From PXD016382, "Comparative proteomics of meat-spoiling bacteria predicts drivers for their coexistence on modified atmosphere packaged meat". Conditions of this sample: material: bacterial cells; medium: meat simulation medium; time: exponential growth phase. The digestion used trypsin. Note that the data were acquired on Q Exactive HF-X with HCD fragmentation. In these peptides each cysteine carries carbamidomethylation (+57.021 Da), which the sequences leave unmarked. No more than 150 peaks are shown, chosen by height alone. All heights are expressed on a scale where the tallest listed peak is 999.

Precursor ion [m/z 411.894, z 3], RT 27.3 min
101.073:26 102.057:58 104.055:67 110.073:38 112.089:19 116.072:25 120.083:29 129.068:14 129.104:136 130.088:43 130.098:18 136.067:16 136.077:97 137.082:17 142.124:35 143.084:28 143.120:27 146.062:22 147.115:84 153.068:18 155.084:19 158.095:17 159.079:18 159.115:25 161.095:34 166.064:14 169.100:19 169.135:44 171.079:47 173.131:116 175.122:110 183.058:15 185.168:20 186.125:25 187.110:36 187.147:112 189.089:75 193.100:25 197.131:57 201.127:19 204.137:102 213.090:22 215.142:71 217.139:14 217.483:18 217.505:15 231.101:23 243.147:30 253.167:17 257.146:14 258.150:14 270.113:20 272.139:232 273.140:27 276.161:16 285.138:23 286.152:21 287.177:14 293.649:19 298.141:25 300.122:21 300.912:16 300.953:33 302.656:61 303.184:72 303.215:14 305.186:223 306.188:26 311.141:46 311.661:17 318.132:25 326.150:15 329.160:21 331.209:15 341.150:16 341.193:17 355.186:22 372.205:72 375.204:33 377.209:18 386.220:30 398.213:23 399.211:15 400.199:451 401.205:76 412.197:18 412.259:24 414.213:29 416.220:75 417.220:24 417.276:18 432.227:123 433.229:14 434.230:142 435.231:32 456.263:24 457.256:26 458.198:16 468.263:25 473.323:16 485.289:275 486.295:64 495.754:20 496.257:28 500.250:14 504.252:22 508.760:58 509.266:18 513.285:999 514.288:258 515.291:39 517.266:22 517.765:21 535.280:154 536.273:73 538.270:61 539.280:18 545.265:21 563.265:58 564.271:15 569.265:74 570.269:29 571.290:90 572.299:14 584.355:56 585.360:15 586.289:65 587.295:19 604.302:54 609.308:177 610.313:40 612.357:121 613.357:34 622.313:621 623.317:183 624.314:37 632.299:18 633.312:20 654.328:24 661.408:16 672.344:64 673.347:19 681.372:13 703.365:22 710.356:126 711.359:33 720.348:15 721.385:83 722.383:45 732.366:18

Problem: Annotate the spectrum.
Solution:
ion	m/z
y(1)	147.115
y(2)	204.137
y(3)	305.186
y(4)	434.230
y(5)	535.280
y(6)	622.313
y(6)++	311.661
y(7)	721.385
y(11)++	539.280
b(2)	272.139
b(3)	329.160
b(4)	400.199
b(5)	513.285
b(5)++	257.146
b(6)	612.357
y(1)-H2O	129.104
y(1)-NH3	130.088
y(2)-H2O	186.125
y(2)-NH3	187.110
y(3)-H2O	287.177
y(4)-H2O	416.220
y(5)-H2O	517.266
y(6)-H2O	604.302
y(6)-H2O++	302.656
y(7)-H2O	703.365
b(5)-NH3	496.257
b(7)-H2O	681.372
b(7)-H2O++	341.193
a(4)	372.205
a(5)	485.289
a(6)	584.355
internal GA-CO	101.073
internal GA	129.068
internal TG	159.079
internal ST-CO	161.095
internal ST-H2O	171.079
internal ST	189.089
internal TE-H2O	213.090
internal TE	231.101
internal STE-H2O	300.122
internal STE	318.132
imm E	102.057
imm R-NH3	112.089
b(2) 13C	273.140
y(3) 13C	306.188
b(4) 13C	401.205
y(4)-H2O 13C	417.220
y(4) 13C	435.231
a(5) 13C	486.295
b(5) 13C	514.288
b(5) 13C2	515.291
a(6) 13C	585.360
b(6) 13C	613.357
y(6) 13C	623.317
y(7) 13C	722.383

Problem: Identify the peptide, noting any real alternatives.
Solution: {"RN[Deamidated]GALVSTETGK": "confident"}

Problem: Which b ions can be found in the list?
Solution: b2, b3, b4, b5 and b6.

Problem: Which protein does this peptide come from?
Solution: Large ribosomal subunit assembly factor BipA (typA, A0A2R8A0V0, Carnobacterium divergens), residues 488 to 499 (other genes whose proteins hold it: 1).

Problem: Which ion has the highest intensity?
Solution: The annotation at m/z 513.285 is b(5), which stands for the first 5 residues (RNGAL), charge 1+.

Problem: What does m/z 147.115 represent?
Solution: The annotation at m/z 147.115 is y(1), which stands for the last residue (K), charge 1+.